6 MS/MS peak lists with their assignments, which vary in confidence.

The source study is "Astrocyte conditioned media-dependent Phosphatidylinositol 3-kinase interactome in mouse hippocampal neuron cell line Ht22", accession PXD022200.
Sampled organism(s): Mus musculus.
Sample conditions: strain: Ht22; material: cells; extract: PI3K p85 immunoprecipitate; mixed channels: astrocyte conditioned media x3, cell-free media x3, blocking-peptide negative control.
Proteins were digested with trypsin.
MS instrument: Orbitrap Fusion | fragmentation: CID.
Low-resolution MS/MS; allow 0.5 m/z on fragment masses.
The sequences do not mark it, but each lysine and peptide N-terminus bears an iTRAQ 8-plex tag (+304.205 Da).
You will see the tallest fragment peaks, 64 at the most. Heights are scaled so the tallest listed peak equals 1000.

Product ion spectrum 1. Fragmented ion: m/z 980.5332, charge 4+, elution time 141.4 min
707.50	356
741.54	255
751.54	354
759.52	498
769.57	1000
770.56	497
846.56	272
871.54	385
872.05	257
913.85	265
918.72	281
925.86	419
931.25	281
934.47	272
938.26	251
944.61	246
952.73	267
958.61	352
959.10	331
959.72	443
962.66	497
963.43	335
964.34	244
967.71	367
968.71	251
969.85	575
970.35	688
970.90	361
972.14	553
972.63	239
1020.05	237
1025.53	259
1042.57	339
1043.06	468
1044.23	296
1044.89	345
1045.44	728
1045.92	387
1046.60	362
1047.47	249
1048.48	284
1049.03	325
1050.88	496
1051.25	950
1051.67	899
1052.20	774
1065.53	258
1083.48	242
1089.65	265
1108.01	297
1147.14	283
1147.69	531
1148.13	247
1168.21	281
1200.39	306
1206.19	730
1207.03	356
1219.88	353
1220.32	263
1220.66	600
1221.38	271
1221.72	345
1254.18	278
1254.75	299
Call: no reliable match
Observed mass: 3918.104 Da

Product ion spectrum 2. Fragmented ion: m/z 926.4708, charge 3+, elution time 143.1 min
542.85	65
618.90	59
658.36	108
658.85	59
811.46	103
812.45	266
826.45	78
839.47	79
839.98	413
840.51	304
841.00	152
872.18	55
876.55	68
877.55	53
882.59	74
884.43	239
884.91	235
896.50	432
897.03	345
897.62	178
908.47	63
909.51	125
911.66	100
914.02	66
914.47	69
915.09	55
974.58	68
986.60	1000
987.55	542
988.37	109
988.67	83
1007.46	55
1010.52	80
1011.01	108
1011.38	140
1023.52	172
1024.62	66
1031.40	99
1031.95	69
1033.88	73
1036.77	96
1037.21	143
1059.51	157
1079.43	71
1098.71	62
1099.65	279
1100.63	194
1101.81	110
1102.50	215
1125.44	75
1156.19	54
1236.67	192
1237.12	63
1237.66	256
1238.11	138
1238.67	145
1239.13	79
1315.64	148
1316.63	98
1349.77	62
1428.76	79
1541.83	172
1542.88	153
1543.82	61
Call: EQQN[+0.9840]AFYEILHLPNLTEEQR (40%) / EQ[+0.9840]QNAFYEILHLPNLTEEQR (25%) / EQQ[+0.9840]NAFYEILHLPNLTEEQR (20%) / another sequence or form (15%)
Positional isomers that this scan does not fully resolve.
From protein: Immunoglobulin G-binding protein A (spa, P38507)
Position in protein: 277-296
Observed mass: 2776.391 Da
Matched peaks (best match):
- y8, 986.60
- y8 M+1, 987.55
- b12^2, 896.50
- b11^2, 839.98
- y9, 1099.65
- y9 M+1, 1100.63
- y10, 1236.67
- b10, 1541.83
- b6, 1023.52
- b10 M+1, 1542.88
- b8, 1315.64
- b18^2, 1238.11
- b8^2 or y16^3, 658.36
- b8 M+1, 1316.63
- b9, 1428.76
- b5, 876.55
- b6 M+1, 1024.62
- y11, 1349.77
- y10^2, 618.90

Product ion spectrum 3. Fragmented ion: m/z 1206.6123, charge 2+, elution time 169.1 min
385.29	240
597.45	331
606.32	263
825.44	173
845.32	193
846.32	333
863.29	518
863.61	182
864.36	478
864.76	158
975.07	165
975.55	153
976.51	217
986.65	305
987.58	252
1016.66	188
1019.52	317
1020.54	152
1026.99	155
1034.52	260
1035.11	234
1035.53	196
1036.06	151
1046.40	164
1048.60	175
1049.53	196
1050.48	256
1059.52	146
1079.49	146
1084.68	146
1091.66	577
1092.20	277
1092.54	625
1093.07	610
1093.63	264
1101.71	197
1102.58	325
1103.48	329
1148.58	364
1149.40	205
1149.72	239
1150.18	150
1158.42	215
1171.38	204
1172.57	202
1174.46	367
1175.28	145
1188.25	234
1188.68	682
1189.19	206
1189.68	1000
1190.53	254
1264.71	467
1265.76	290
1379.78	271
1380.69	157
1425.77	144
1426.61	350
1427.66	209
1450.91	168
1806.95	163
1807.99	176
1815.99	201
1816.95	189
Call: WN[+0.9840]EWLNYDIYIPDLPR (65%) / WNEWLN[+0.9840]YDIYIPDLPR (10%) / another sequence or form (25%)
Positional isomers that this scan does not fully resolve.
Observed mass: 2411.210 Da
Matched peaks (best match):
- y10, 1264.71
- b6, 1148.58
- b8, 1426.61
- y5, 597.45
- y8, 986.65
- y10 M+1, 1265.76
- b2, 606.32
- b5, 1034.52
- y3, 385.29
- b8 M+1, 1427.66
- b6 M+1, 1149.40
- b11, 1815.99
- y9, 1101.71
- b11 M+1, 1816.95
- b5-H2O, 1016.66
- y14 M+1, 1807.99
- y14, 1806.95
- y9-NH3, 1084.68

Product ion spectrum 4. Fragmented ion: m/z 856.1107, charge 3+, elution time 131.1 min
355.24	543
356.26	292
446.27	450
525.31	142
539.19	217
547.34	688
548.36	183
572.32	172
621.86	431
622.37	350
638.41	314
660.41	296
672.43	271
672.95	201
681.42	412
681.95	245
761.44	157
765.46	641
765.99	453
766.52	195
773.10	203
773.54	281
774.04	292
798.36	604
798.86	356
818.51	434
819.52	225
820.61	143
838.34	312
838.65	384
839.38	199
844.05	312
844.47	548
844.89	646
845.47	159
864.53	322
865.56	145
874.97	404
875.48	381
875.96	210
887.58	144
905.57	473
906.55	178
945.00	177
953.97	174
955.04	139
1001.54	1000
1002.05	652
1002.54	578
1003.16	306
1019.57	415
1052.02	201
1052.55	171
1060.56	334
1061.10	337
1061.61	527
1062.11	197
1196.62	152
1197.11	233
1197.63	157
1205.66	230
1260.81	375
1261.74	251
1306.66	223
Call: GYLPEPVTVTWNSGTLTN[+0.9840]GVR (90%)
PTMs: deamidation on N18
Formula: C108[13C]7H180N29[15N]O36
Observed mass: 2565.310 Da
Matched peaks:
- y5, 547.34
- b11-H2O^2, 765.46
- y9, 905.57
- y4, 446.27
- y8, 818.51
- y10, 1019.57
- b10^2, 681.42
- b13^2, 874.97
- b9, 1260.81
- b17^2, 1061.10
- b7, 1060.56
- b5, 864.53
- b3, 638.41
- y6, 660.41
- b10-H2O^2, 672.43
- b9 M+1, 1261.74
- b20^2, 1197.11
- y11, 1205.66
- y8 M+1, 819.52
- y12, 1306.66
- y5 M+1, 548.36
- y9 M+1, 906.55
- b15-H2O^2, 945.00
- b15^2, 953.97
- y7, 761.44
- b5 M+1, 865.56
- y9-H2O, 887.58
- b2, 525.31

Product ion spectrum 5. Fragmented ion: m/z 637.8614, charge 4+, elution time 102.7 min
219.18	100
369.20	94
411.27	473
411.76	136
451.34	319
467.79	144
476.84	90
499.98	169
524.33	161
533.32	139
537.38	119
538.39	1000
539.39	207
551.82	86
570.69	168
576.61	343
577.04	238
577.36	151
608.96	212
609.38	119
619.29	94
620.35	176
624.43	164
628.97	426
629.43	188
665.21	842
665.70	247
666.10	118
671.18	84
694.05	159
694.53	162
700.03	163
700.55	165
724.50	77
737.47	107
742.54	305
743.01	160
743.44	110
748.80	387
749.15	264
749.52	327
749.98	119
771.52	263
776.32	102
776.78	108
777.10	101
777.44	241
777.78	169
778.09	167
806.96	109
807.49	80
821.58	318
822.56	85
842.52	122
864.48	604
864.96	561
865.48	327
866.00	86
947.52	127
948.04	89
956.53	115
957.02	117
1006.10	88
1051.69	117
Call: N[+0.9840]GFIQSLKDDPSVSK (90%)
PTMs: deamidation on N1
Formula: C92[13C]21H186N27[15N]3O35
From protein: Immunoglobulin G-binding protein A (spa, P38507)
Position in protein: 297-311
Observed mass: 2547.416 Da
Matched peaks:
- y2, 538.39
- b10^2, 864.48
- y5^2, 411.27
- b8^2, 749.52
- y1, 451.34
- y5, 821.58
- y8^2, 742.54
- y2 M+1, 539.39
- b3, 624.43
- b7^2 or y9^3, 533.32
- y10^2, 842.52
- y7, 1051.69
- b12^2, 956.53
- b9^2, 806.96
- b4, 737.47
- b13^2, 1006.10
- y5 M+1, 822.56
- y4, 724.50

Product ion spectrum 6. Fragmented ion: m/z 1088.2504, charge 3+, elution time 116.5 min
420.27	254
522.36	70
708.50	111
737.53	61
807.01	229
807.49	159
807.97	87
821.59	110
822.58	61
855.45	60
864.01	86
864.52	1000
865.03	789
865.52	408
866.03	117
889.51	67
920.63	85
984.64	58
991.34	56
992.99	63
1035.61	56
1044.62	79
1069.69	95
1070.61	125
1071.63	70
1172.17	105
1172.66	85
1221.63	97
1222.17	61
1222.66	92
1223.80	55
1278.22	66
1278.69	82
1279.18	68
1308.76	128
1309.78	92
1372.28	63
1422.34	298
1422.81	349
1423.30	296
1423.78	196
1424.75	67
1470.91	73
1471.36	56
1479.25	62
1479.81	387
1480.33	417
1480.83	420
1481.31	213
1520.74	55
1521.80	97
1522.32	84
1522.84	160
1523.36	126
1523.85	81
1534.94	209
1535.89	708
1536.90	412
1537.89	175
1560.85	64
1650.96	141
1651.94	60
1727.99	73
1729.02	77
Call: N[+0.9840]GFIQSLKDDPSQSTN[+0.9840]VLGEAK (80%) / N[+0.9840]GFIQSLKDDPSQ[+0.9840]STNVLGEAK (10%)
Positional isomers that this scan does not fully resolve.
From protein: Immunoglobulin G-binding protein A (spa, P38507)
Position in protein: 123-144
Observed mass: 3261.729 Da
Matched peaks (best match):
- b10^2, 864.52
- y12, 1535.89
- b8-NH3, 1480.83
- y12 M+1, 1536.90
- y21^2, 1422.34
- b1, 420.27
- b9^2, 807.01
- y13, 1650.96
- y4, 708.50
- y5, 821.59
- b16^2, 1172.17
- b17^2, 1221.63
- y6, 920.63
- b10 M+1, 1729.02
- b10, 1727.99
- y2, 522.36
- b18^2, 1278.22
- y5 M+1, 822.58
- b4, 737.53
- y13 M+1, 1651.94
- y7, 1035.61